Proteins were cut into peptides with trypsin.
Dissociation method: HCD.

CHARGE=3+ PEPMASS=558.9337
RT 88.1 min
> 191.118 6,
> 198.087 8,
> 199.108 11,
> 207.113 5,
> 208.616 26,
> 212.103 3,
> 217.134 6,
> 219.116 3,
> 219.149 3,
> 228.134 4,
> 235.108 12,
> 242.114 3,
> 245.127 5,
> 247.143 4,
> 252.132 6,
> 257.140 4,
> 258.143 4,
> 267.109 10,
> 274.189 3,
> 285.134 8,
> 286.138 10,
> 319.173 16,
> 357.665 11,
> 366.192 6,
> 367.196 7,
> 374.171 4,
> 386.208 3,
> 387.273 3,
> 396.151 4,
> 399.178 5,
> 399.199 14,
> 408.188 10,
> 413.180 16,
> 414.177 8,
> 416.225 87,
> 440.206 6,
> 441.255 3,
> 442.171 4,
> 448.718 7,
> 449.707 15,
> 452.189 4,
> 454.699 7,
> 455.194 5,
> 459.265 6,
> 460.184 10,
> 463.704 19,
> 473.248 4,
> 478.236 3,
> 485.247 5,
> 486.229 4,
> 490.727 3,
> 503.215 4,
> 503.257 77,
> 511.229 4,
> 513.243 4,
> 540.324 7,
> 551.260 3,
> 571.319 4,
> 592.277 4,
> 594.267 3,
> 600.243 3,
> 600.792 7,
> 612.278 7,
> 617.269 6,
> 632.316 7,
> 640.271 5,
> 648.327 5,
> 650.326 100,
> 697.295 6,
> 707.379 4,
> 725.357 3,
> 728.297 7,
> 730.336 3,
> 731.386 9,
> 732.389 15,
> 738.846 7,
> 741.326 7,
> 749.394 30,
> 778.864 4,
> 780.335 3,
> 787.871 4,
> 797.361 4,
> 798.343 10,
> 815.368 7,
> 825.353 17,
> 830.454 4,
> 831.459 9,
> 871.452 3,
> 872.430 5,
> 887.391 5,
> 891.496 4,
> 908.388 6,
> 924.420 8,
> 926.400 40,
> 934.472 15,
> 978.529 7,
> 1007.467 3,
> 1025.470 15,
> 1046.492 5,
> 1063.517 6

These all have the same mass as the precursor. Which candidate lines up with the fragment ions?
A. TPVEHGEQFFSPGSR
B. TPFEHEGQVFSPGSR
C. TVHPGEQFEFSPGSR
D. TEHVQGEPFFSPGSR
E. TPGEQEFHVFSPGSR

The peptide is TPFEHEGQVFSPGSR (B). For the b and y ions, the match counts are 11 for A, 19 for B, 10 for C, 9 for D and 13 for E.

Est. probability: 99%
Identified fragments: {"b2": 199.11, "int FS-CO": 207.11, "y4++": 208.62, "int VF-CO": 219.15, "int QV": 228.13, "int FS": 235.11, "int SPG": 242.11, "y2-NH3": 245.13, "int VF": 247.14, "y5++": 252.13, "int EH": 267.11, "y3": 319.17, "y7-H2O++": 366.19, "int PFE": 374.17, "int EHE": 396.15, "y4-NH3": 399.20, "int FEH": 414.18, "y4": 416.23, "int HEGQ": 452.19, "b8-H2O++": 454.70, "b8-NH3++": 455.19, "b8++": 463.70, "y5-H2O": 485.25, "y5-NH3": 486.23, "y5": 503.26, "int PFEH": 511.23, "b9++": 513.24, "y11-NH3++": 592.28, "b5-H2O": 594.27, "y11++": 600.79, "b5": 612.28, "y6-H2O": 632.32, "int PFEHE": 640.27, "y6": 650.33, "int PFEHEG": 697.30, "y13-NH3++": 730.34, "y7-H2O": 731.39, "y13++": 738.85, "b6": 741.33, "y7": 749.39, "y14-NH3++": 778.86, "b7-H2O": 780.34, "b7": 798.34, "b8-H2O": 908.39, "b8": 926.40, "y9": 934.47, "b9-H2O": 1007.47, "b9": 1025.47, "y10-NH3": 1046.49, "y10": 1063.52}